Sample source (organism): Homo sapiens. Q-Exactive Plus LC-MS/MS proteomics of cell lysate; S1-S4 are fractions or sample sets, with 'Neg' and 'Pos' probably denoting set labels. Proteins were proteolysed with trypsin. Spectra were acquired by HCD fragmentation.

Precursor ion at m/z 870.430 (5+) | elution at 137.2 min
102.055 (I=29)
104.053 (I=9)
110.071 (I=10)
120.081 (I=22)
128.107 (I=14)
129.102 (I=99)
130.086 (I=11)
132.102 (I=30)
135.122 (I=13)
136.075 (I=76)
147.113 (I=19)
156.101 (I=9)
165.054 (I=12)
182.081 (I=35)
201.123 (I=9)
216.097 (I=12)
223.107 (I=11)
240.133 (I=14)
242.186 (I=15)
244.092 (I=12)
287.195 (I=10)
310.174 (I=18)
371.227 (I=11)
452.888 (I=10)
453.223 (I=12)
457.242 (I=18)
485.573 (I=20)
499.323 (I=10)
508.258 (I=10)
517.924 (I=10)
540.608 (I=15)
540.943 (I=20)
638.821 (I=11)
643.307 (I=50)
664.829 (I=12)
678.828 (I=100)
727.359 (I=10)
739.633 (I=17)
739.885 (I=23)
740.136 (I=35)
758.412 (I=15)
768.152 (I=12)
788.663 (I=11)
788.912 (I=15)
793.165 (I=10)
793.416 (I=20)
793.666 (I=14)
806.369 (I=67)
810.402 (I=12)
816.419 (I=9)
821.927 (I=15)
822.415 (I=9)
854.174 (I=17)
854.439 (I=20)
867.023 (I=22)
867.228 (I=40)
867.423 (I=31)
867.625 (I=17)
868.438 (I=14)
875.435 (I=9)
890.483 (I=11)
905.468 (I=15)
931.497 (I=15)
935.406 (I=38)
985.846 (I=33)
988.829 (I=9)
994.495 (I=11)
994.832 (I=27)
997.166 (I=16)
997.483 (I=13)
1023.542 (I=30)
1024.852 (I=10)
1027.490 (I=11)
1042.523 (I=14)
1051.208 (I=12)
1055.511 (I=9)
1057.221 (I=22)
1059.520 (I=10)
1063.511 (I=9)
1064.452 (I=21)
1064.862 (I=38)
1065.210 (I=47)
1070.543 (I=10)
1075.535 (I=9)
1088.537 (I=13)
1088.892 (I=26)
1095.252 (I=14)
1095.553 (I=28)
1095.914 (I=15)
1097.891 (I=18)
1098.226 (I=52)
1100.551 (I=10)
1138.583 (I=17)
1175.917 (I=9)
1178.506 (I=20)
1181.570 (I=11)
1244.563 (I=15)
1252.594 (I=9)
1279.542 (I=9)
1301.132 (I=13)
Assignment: IKEKYIDQEELNKTKPIWTRN(+0.98)PDDITNEEYGEFYK
Confidence in the match: 0.80
Alternatives: IKEKYIDQEELN(+0.98)KTKPIWTRNPDDITNEEYGEFYK [0.10]
Measured neutral mass: 4347.114 Da
Assignments (best match): y(1) = 147.113 | y(2) = 310.174 | y(3) = 457.242 | y(5) = 643.307 | y(6) = 806.369 | y(7) = 935.406 | y(8) = 1064.452 | y(9) = 1178.506 | y(10) = 1279.542 | y(20)²⁺ = 1244.563 | b(2) = 242.186 | b(3) = 371.227 | b(4) = 499.323 | b(7) = 890.483 | b(10)²⁺ = 638.821 | b(27)³⁺ = 1095.553 | b(28)³⁺ = 1138.583 | b(29)³⁺ = 1181.570 | y(1)-H2O = 129.102 | y(1)-NH3 = 130.086 | precursor-NH3⁵⁺ = 867.023 | immonium E = 102.055 | immonium F = 120.081 | immonium Y = 136.075 | precursor-NH3⁵⁺+i = 867.228 | precursor-NH3⁵⁺+2i = 867.423 | precursor-NH3⁵⁺+3i = 867.625